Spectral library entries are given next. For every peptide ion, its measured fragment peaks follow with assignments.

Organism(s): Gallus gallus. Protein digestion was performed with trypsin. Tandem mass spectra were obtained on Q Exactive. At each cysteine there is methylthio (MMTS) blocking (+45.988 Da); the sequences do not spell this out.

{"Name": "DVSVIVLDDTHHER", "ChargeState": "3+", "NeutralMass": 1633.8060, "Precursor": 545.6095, "data": {"104.053": 71, "110.072": [176, "H immonium"], "120.081": 317, "129.098": 198, "130.078": 88, "136.076": 76, "148.054": 88, "155.110": 81, "159.110": 214, "169.096": 75, "171.111": 75, "175.119": [173, "y1"], "185.158": 278, "187.107": [999, "a2"], "199.173": 106, "201.121": 313, "205.082": 140, "213.160": [180, "internal VI"], "215.107": 241, "229.118": [600, "internal LD"], "233.164": 107, "261.159": 95, "284.127": [192, "b3-18"], "300.190": [142, "internal SVI"], "318.166": 142, "342.201": 97, "441.229": 100, "484.288": 140, "511.736": [217, "y8(2+)"], "561.270": [172, "y9(2+)"], "617.814": [120, "y10(2+)"], "679.336": [156, "y5"], "756.399": 143, "794.377": 116, "827.437": 102, "859.464": 130, "861.474": 73, "909.381": [255, "y7"], "1022.465": [338, "y8"], "1121.535": [155, "y9"]}}
Confidence: 99%

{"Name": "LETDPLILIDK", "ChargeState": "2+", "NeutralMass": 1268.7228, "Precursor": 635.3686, "data": {"102.055": [168, "E immonium"], "110.071": 166, "120.081": 384, "130.071": 154, "136.076": 98, "143.111": 148, "147.112": [177, "y1"], "155.083": 134, "159.090": 233, "173.126": 254, "175.119": 124, "183.140": 158, "187.109": 138, "199.156": 157, "201.118": 93, "211.144": [224, "internal PL"], "215.139": [999, "a2"], "217.106": 90, "227.162": 141, "243.134": [605, "b2"], "254.149": 110, "262.138": [232, "y2"], "324.228": [216, "internal PLI"], "326.168": [96, "b3-18"], "375.225": [147, "y3"], "406.268": [195, "y7(2+)"], "427.220": [116, "internal TDPL"], "437.312": [206, "internal PLIL"], "488.309": [292, "y4"], "521.823": 121, "540.303": 161, "601.392": [171, "y5"], "626.427": 121, "653.387": 154, "789.486": 95, "811.528": [653, "y7"], "814.387": 117, "926.560": [93, "y8"], "945.581": 85, "1027.601": [381, "y9"]}}
Confidence: 99%

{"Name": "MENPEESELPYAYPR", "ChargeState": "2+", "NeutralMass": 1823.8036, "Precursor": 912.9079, "data": {"102.055": [43, "E immonium"], "104.053": [205, "M immonium"], "110.072": 71, "120.081": 46, "129.103": 98, "136.076": [69, "Y immonium"], "147.149": 75, "173.129": 54, "175.119": [88, "y1"], "188.074": 61, "195.077": 40, "199.108": [101, "internal PE-28"], "212.103": [68, "internal NP"], "227.103": [183, "internal PE"], "233.095": [196, "a2"], "244.093": [99, "internal EN"], "255.145": [58, "y2-17"], "261.090": [414, "b2"], "272.172": [229, "y2"], "332.160": [45, "internal PYA"], "341.144": [45, "internal ENP"], "356.145": [227, "internal PEE"], "372.225": 101, "375.133": [185, "b3"], "435.234": [175, "y3"], "470.191": [48, "internal ENPE"], "506.272": [62, "y4"], "554.210": 65, "572.219": [69, "internal PEESE"], "601.310": 57, "685.303": [81, "internal PEESEL"], "716.838": [80, "y12-18(2+)"], "725.844": [231, "y12(2+)"], "766.389": [999, "y6"], "879.475": [371, "y7"], "1008.513": [178, "y8"], "1095.547": [497, "y9"], "1224.592": [379, "y10"], "1353.613": 217, "1450.680": [647, "y12"]}}
Confidence: 99%

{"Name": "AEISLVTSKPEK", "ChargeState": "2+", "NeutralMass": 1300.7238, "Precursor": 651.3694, "data": {"101.081": 78, "102.055": [147, "E immonium"], "110.072": 108, "120.081": 69, "129.101": [423, "y1-18"], "136.076": 628, "147.111": [221, "y1"], "155.087": 179, "173.100": 495, "175.119": 115, "183.105": 118, "201.096": 999, "216.132": 166, "235.144": 530, "244.162": 564, "263.139": 161, "278.147": 76, "294.067": 110, "296.194": 98, "300.185": 70, "314.179": 179, "317.182": [127, "internal TSK"], "373.208": [470, "y3"], "383.196": [286, "b4-18"], "401.206": [162, "b4"], "482.262": 116, "494.790": [79, "y9(2+)"], "501.304": [88, "y4"], "551.329": [114, "y10(2+)"], "588.330": [139, "y5"], "689.383": [491, "y6"], "757.386": 114, "788.452": [507, "y7"], "792.429": 258, "827.309": 76, "879.458": 102, "901.531": [226, "y8"], "988.568": [511, "y9"], "1037.527": 256, "1101.650": [133, "y10"]}}
Confidence: 99%